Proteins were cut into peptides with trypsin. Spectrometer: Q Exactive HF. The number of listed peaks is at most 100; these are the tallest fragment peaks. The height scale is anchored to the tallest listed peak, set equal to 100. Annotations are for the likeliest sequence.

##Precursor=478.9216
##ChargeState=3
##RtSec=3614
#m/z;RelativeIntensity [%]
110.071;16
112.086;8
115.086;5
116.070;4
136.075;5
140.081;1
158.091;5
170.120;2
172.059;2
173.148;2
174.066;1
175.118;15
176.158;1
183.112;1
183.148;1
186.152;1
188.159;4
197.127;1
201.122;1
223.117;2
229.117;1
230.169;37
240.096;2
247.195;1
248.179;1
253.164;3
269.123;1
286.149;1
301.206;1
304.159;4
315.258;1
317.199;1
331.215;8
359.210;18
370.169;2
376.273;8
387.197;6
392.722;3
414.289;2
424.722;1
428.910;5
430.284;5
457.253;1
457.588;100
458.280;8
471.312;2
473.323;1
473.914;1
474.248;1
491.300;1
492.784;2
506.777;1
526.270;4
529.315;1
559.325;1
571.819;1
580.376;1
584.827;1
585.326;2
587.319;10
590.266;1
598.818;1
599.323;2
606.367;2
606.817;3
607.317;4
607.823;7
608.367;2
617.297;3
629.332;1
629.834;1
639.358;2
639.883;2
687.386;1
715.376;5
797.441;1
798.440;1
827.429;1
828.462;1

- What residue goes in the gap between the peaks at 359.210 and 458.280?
  The gap equals 99.070 and corresponds to valine (V), which has a residue mass of 99.068.

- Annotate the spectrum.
  112.09  immonium R-NH3
158.09  y(1)-NH3
175.12  y(1)
230.17  whole tag
286.15  y(2)-H2O
304.16  y(2)
331.22  a(1)
359.21  b(1)
387.20  y(3)-CH4SO
392.72  y(6)-CH4SO(2+)
424.72  y(6)(2+)
430.28  a(2)
457.59  p-CH4SO(3+)
458.28  b(2)
492.78  b(6)(2+)
559.33  a(3)
587.32  b(3)
590.27  y(4)-NH3
687.39  a(4)
715.38  b(4)
828.46  b(5)

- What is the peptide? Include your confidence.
  #1 [+229.1629]-EVEQLRM[+15.9949]ER (prob. 99%)

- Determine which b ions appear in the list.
  b1, b2, b3, b4, b5 and b6.

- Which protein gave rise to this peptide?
  RNA-binding protein FXR1 (Fxr1, Q61584, Mus musculus), residues 360 to 368; the same sequence is also encoded elsewhere (other genes: 2).